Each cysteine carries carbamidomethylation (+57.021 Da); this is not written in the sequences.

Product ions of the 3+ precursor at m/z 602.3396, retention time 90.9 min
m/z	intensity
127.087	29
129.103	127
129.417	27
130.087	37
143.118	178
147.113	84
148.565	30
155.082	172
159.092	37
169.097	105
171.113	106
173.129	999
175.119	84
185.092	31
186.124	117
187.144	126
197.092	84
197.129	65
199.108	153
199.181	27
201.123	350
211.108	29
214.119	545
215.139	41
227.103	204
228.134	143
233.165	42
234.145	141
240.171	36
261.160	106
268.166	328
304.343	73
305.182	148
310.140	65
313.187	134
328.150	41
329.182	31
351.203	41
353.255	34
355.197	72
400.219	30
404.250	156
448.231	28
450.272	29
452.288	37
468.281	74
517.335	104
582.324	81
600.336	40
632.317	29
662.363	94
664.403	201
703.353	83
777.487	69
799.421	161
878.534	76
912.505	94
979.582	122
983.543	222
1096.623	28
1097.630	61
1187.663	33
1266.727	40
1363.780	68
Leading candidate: TVATLNPETTLFIVASK
Certainty: high, 99%
Mods: none
Molecular formula: C82H137N19O26
Calculated monoisotopic mass: 1803.9982 Da
Error: -0.7 ppm
Matched intensity: 43%
Bond coverage: 11 of 16
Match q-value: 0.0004
Residues the ladder does not order: T1-V2, A3-N6, P7-E8
Identified fragments: 129.103 y1-H2O, 130.087 y1-NH3, 147.113 y1, 173.129 a2, 201.123 b2, 234.145 y2, 305.182 y3, 310.140 internal PET-H2O, 328.150 internal PET, 329.182 internal TLN, 355.197 b4-H2O, 400.219 internal ATLN, 404.250 y4, 468.281 b5-H2O, 517.335 y5, 582.324 b6-H2O, 600.336 b6, 664.403 y6, 777.487 y7, 878.534 y8, 979.582 y9, 1187.663 y11-H2O

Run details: The protease used was trypsin. The spectra were recorded on Q Exactive.